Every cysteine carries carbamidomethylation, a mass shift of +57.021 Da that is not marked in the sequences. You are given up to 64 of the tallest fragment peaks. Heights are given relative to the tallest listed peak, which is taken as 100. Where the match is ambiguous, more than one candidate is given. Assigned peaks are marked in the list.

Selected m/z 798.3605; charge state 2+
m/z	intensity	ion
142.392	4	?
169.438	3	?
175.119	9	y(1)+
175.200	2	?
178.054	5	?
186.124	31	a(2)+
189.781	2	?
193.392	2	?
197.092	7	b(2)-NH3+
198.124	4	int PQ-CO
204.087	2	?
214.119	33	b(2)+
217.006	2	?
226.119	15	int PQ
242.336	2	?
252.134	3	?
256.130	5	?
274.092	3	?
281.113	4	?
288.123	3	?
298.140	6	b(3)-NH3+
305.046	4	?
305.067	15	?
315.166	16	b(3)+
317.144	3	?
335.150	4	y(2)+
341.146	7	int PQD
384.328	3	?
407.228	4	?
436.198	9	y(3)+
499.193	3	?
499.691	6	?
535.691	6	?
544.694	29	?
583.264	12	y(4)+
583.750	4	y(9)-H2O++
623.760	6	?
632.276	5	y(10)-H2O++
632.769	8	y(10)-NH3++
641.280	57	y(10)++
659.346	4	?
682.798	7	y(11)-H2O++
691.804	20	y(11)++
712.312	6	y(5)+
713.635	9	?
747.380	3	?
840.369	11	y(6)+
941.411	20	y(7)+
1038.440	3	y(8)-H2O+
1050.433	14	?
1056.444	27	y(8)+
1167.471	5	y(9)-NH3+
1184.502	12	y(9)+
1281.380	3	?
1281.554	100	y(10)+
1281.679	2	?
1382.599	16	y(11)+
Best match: NVTPQDTQEFTCR (near certain, 99%)
Mods: only the fixed ones | Elemental formula: C65H102N20O25S | Intensity explained: 74% | Backbone bonds with an ion: 11 of 12 | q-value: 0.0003 | Neutral mass: 1594.706 Da | Order not shown by the fragments: N1-V2

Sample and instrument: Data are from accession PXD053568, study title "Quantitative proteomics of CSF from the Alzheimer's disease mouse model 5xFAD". This one is from Mus musculus. Experimental condition: material: cerebrospinal fluid. Proteolytic enzyme: trypsin. Recorded with HCD fragmentation (instrument: Q Exactive HF).